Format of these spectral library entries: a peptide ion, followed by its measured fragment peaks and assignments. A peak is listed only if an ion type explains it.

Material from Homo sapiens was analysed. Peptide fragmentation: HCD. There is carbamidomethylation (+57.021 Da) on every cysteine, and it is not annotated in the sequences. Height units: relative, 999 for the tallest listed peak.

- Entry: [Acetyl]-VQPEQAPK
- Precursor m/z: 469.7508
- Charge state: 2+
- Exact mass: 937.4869
│ m/z │ 相対強度 │ 帰属 │
│ 114.092 │ 472 │ a1 │
│ 129.102 │ 196 │ y1-H2O │
│ 130.086 │ 41 │ y1-NH3 │
│ 142.086 │ 382 │ b1 │
│ 147.113 │ 59 │ y1 │
│ 199.107 │ 53 │ int PE-CO │
│ 209.092 │ 174 │ int PE-H2O │
│ 226.154 │ 181 │ y2-H2O │
│ 227.102 │ 67 │ int PE │
│ 244.165 │ 437 │ y2 │
│ 258.107 │ 38 │ int EQ │
│ 270.144 │ 165 │ b2 │
│ 315.203 │ 251 │ y3 │
│ 335.181 │ 74 │ y6(2+) │
│ 355.161 │ 356 │ int QPE │
│ 390.205 │ 408 │ y7-H2O(2+) │
│ 425.250 │ 49 │ y4-H2O │
│ 443.260 │ 136 │ y4 │
│ 572.305 │ 129 │ y5 │
│ 669.356 │ 999 │ y6 │
│ 780.390 │ 66 │ y7-NH3 │
END
Chance of being right: 0.99

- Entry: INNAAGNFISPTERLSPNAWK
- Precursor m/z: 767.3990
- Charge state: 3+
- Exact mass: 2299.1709
│ m/z │ 相対強度 │ 帰属 │
│ 120.081 │ 343 │ imm F │
│ 129.102 │ 409 │ y1-H2O │
│ 130.086 │ 104 │ y1-NH3 │
│ 147.113 │ 405 │ y1 │
│ 159.091 │ 297 │ imm W │
│ 200.139 │ 71 │ a2 │
│ 211.108 │ 101 │ b2-NH3 │
│ 228.134 │ 579 │ b2 │
│ 243.109 │ 71 │ int AGN │
│ 300.130 │ 136 │ int NNA │
│ 319.141 │ 127 │ int GNF │
│ 325.153 │ 109 │ b3-NH3 │
│ 333.191 │ 125 │ y2 │
│ 342.177 │ 345 │ b3 │
│ 387.205 │ 66 │ y3-NH3 │
│ 390.178 │ 97 │ int AGNF │
│ 413.213 │ 98 │ b4 │
│ 615.324 │ 216 │ y5 │
│ 649.845 │ 130 │ y11(2+) │
│ 693.362 │ 265 │ y12(2+) │
│ 693.864 │ 439 │ y12(2+) 13C │
│ 749.902 │ 276 │ y13(2+) │
│ 750.400 │ 386 │ y13(2+) 13C │
│ 823.435 │ 256 │ y14(2+) │
│ 823.938 │ 356 │ y14(2+) 13C │
│ 908.967 │ 777 │ y16(2+) │
│ 944.488 │ 538 │ y17(2+) │
│ 944.989 │ 999 │ y17(2+) 13C │
│ 1037.017 │ 213 │ y19(2+) │
END
Chance of being right: 0.99

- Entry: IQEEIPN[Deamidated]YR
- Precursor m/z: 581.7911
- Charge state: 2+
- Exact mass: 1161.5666
│ m/z │ 相対強度 │ 帰属 │
│ 136.076 │ 14 │ imm Y │
│ 175.119 │ 70 │ y1 │
│ 213.087 │ 35 │ int PN[Deamidated] │
│ 214.155 │ 22 │ a2 │
│ 225.123 │ 137 │ b2-NH3 │
│ 240.098 │ 21 │ int QE-H2O │
│ 241.081 │ 51 │ int EE-H2O │
│ 242.150 │ 284 │ b2 │
│ 258.107 │ 52 │ int QE │
│ 259.092 │ 33 │ int EE │
│ 275.635 │ 22 │ y4(2+) │
│ 321.156 │ 31 │ y2-NH3 │
│ 326.171 │ 17 │ int IPN[Deamidated] │
│ 338.182 │ 999 │ y2 │
│ 354.165 │ 20 │ b3-NH3 │
│ 369.139 │ 32 │ int QEE-H2O │
│ 371.193 │ 62 │ b3 │
│ 372.178 │ 22 │ int EEI │
│ 387.152 │ 52 │ int QEE │
│ 453.209 │ 23 │ y3 │
│ 455.213 │ 26 │ int EIPN[Deamidated] │
│ 472.237 │ 16 │ a4 │
│ 482.223 │ 34 │ b4-H2O │
│ 483.212 │ 28 │ b4-NH3 │
│ 500.235 │ 80 │ b4 │
│ 516.244 │ 132 │ y8-H2O(2+) │
│ 533.236 │ 97 │ y4-NH3 │
│ 550.262 │ 445 │ y4 │
│ 663.346 │ 192 │ y5 │
│ 774.378 │ 33 │ y6-H2O │
│ 792.387 │ 233 │ y6 │
│ 903.418 │ 71 │ y7-H2O │
│ 921.430 │ 829 │ y7 │
│ 1032.462 │ 133 │ y8-NH3 │
│ 1049.488 │ 48 │ y8 │
END
Chance of being right: 0.99

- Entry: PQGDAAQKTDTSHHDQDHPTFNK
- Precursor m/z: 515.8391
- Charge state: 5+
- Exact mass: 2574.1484
│ m/z │ 相対強度 │ 帰属 │
│ 101.072 │ 204 │ imm Q │
│ 110.072 │ 999 │ imm H │
│ 120.082 │ 64 │ imm F │
│ 129.103 │ 946 │ y1-H2O │
│ 130.087 │ 209 │ y1-NH3 │
│ 147.113 │ 243 │ y1 │
│ 198.125 │ 152 │ a2 │
│ 226.119 │ 462 │ b2 │
│ 244.094 │ 52 │ int DQ │
│ 261.156 │ 123 │ y2 │
│ 283.142 │ 62 │ b3 │
│ 303.667 │ 707 │ y5(2+) │
│ 372.197 │ 63 │ y6(2+) │
│ 398.168 │ 215 │ b4 │
│ 408.225 │ 122 │ y3 │
│ 413.524 │ 167 │ y10(3+) │
│ 459.210 │ 63 │ y11(3+) │
│ 469.206 │ 223 │ b5 │
│ 496.182 │ 85 │ int HDQD │
│ 509.275 │ 154 │ y4 │
│ 512.237 │ 163 │ prec-H2O(5+) │
│ 512.435 │ 299 │ prec-NH3(5+) │
│ 512.635 │ 276 │ prec-NH3(5+) 13C │
│ 512.835 │ 130 │ prec-NH3(5+) 13C2 │
│ 513.038 │ 58 │ prec-NH3(5+) 13C3 │
│ 521.906 │ 107 │ y13(3+) │
│ 522.239 │ 141 │ y13(3+) 13C │
│ 523.216 │ 51 │ b6-NH3 │
│ 540.244 │ 155 │ b6 │
│ 542.743 │ 84 │ y9-NH3(2+) │
│ 551.255 │ 111 │ y9(2+) │
│ 557.270 │ 70 │ b11(2+) │
│ 573.254 │ 51 │ b16(3+) │
│ 593.930 │ 208 │ y15(3+) │
│ 606.327 │ 427 │ y5 │
│ 611.598 │ 141 │ b17(3+) │
│ 619.783 │ 220 │ y10(2+) │
│ 636.627 │ 213 │ y16(3+) │
│ 651.280 │ 77 │ b7-NH3 │
│ 657.285 │ 105 │ b18(3+) │
│ 668.301 │ 139 │ b7 │
│ 688.312 │ 100 │ y11(2+) │
│ 890.389 │ 89 │ y15(2+) │
│ 916.895 │ 96 │ b17(2+) │
END
Chance of being right: 0.99

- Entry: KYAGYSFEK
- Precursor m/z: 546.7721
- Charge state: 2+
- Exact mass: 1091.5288
│ m/z │ 相対強度 │ 帰属 │
│ 120.081 │ 145 │ imm F │
│ 129.103 │ 999 │ y1-H2O │
│ 130.087 │ 154 │ y1-NH3 │
│ 136.076 │ 182 │ imm Y │
│ 147.113 │ 154 │ y1 │
│ 258.145 │ 116 │ y2-H2O │
│ 274.156 │ 60 │ b2-H2O │
│ 275.140 │ 60 │ b2-NH3 │
│ 276.156 │ 76 │ y2 │
│ 292.131 │ 15 │ int YAG │
│ 292.166 │ 27 │ b2 │
│ 308.124 │ 25 │ int GYS │
│ 345.193 │ 18 │ b3-H2O │
│ 364.154 │ 13 │ int SFE │
│ 423.222 │ 93 │ y3 │
│ 455.191 │ 22 │ int YAGY │
│ 510.261 │ 142 │ y4 │
│ 652.302 │ 14 │ b6-H2O │
│ 670.325 │ 20 │ b6 │
│ 673.317 │ 48 │ y5 │
│ 730.341 │ 166 │ y6 │
│ 801.381 │ 360 │ y7 │
│ 946.438 │ 51 │ b8 │
│ 964.442 │ 287 │ y8 │
END
Chance of being right: 0.99